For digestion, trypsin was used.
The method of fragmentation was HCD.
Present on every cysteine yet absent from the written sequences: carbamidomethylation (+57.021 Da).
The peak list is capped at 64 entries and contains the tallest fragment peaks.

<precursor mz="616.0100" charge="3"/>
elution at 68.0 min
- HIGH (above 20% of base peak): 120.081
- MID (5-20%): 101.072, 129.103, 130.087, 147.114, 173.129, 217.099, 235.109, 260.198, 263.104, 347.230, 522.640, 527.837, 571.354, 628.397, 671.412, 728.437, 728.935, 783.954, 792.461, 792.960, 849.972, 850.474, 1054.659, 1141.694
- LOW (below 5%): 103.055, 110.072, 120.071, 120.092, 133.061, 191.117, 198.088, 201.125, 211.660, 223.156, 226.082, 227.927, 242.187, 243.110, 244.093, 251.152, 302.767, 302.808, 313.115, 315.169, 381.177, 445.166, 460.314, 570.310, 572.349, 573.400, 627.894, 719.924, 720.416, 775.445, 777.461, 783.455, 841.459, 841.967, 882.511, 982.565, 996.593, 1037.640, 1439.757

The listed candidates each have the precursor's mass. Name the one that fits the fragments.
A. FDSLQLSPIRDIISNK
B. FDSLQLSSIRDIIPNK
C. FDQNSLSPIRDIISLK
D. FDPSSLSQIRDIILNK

Answer C: FDQNSLSPIRDIISLK.

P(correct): 0.99
Peak assignments:
ion	m/z
y_1	147.114
y_2	260.198
y_3	347.230
y_4	460.314
y_5	573.400
y_9	1054.659
y_9^2+	527.837
y_10	1141.694
y_10^2+	571.354
y_11^2+	627.894
y_12^2+	671.412
y_13^2+	728.437
y_14^2+	792.461
y_15^2+	849.972
b_2	263.104
y_1-H2O	129.103
y_1-NH3	130.087
y_2-H2O	242.187
y_9-NH3	1037.640
y_13-NH3^2+	719.924
y_14-H2O^2+	783.455
y_14-NH3^2+	783.954
b_15-H2O^2+	841.459
a_2	235.109
internal SL-CO	173.129
internal SL	201.125
internal QN	243.110
internal DQ	244.093
internal NSL	315.169
internal DQNS	445.166
imm(Q)	101.072
imm(F)	120.081
y_13^2+ iso1	728.935
y_14^2+ iso1	792.960
b_15-H2O^2+ iso1	841.967
y_15^2+ iso1	850.474